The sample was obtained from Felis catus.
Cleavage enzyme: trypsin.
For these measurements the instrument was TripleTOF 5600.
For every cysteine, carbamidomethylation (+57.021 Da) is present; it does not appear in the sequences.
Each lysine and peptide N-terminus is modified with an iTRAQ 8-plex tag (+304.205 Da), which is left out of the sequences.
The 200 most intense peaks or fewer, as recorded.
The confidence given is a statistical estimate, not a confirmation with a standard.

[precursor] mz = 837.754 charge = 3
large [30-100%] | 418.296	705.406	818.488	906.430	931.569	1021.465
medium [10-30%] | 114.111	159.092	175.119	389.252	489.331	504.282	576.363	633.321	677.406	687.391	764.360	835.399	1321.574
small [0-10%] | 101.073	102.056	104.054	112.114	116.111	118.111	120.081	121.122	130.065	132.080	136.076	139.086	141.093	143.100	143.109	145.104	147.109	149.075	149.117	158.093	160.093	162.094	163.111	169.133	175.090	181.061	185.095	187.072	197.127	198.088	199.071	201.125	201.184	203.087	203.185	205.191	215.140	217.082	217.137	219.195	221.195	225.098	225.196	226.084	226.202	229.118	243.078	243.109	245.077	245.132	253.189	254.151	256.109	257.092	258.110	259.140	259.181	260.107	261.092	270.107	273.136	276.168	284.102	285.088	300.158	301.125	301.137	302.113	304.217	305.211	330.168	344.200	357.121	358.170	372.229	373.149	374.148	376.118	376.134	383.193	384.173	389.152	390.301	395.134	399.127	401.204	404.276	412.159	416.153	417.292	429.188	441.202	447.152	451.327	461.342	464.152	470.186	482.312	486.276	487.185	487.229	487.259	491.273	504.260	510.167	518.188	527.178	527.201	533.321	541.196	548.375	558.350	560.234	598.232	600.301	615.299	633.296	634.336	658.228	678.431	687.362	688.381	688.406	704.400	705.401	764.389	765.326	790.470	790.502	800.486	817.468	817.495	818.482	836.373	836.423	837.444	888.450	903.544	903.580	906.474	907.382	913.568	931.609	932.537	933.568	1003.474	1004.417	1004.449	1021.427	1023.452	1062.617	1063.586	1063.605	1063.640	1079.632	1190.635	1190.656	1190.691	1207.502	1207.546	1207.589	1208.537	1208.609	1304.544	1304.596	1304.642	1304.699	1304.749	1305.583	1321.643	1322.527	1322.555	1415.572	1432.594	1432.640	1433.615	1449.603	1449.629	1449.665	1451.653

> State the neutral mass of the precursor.
2510.240 Da. Working: subtract the proton mass 1.00728 from the m/z, then multiply by 3.

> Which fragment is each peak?
y1 +R	175.119
y2 +T	276.168
y3 +L	389.252
y4 +D	504.282
y5 +E	633.321
y6 +M	764.360
y7 +A	835.399
y8 +A	906.430
y9 +D	1021.465
y10 +W	1207.546
y11 +N	1321.574
y12 +Q	1449.629
b1 +L	418.296
b2 +A	489.331
b3 +S	576.363
b4 +E	705.406
b5 +I	818.488
b6 +L	931.569
b7 +M	1062.617
b8 +Q	1190.691
b9 +N	1304.699
y1-NH3	158.093
y2-NH3	259.140
y3-NH3	372.229
y4-H2O	486.276
y4-NH3	487.259
y5-H2O	615.299
y9-NH3	1004.449
y11-NH3	1304.544
y12-NH3	1432.594
b3-H2O	558.350
b4-H2O	687.391
b5-H2O	800.486
b6-H2O	913.568
a1	390.301
a2	461.342
a3	548.375
a5	790.502
a6	903.580
int(DA)	187.072
int(LT-H2O)	197.127
int(SE-H2O)	199.071
int(DL-CO)	201.125
int(LT)	215.140
int(SE)	217.082
int(LM-CO)	217.137
int(DL)	229.118
int(ME-H2O)	243.078
int(QN)	243.109
int(ED)	245.077
int(LM)	245.132
int(DAA)	258.110
int(MQ)	260.107
int(ME)	261.092
int(WD)	302.113
int(SEI)	330.168
int(WDA)	373.149
int(MQN)	374.148
int(MED)	376.118
int(DAAM)	389.152
int(ASEI)	401.204
int(NWD)	416.153
int(QNW)	429.188
int(AMED)	447.152
int(LMQN)	487.229
immonium E	102.056
immonium M	104.054
immonium W	159.092
cleaved tag	305.211
reporter	114.111
reporter	116.111
reporter	118.111
reporter	121.122
immonium W M+1	160.093

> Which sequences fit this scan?
LASEILMQNWDAAMEDLTR - near certain, 99%

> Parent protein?
Eukaryotic translation initiation factor 3 subunit E (EIF3E, A0ABI7WE45), residues 201 to 219.

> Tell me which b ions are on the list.
b1, b2, b3, b4, b5, b6, b7, b8 and b9.